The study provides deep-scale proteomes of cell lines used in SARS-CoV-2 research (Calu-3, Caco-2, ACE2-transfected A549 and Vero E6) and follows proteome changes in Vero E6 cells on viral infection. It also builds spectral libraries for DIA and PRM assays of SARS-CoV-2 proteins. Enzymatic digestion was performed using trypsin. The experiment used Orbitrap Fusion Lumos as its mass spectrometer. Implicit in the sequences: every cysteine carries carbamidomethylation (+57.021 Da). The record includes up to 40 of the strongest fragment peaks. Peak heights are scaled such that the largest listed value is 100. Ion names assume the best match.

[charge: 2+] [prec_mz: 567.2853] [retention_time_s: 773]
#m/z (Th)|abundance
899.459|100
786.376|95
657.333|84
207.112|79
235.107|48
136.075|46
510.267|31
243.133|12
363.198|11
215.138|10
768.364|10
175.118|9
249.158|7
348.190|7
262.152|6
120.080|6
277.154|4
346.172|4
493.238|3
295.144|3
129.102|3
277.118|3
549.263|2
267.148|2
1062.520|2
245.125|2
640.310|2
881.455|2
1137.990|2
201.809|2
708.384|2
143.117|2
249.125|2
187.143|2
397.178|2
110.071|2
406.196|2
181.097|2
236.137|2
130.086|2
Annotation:
ion	m/z
y1	175.118
y2	262.152
y3	363.198
y4	510.267
y5	657.333
y6	786.376
y7	899.459
y8	1062.520
b2	235.107
b3	348.190
y2-NH3	245.125
y3-NH3	346.172
y4-NH3	493.238
y5-NH3	640.310
y6-H2O	768.364
y7-H2O	881.455
a2	207.112
LE-CO internal	215.138
LE internal	243.133
FT internal	249.125
YL-CO internal	249.158
FF-CO internal	267.148
EF internal	277.118
YL internal	277.154
FF internal	295.144
YLE internal	406.196
imm F	120.080
imm Y	136.075
Rank 1: AYLEFFTSR
Confidence in the match: very high, 99%
Mods: none
Calculated monoisotopic mass: 1132.5553 Da
Error: +0.6 ppm
Cleavages seen: 8 of 8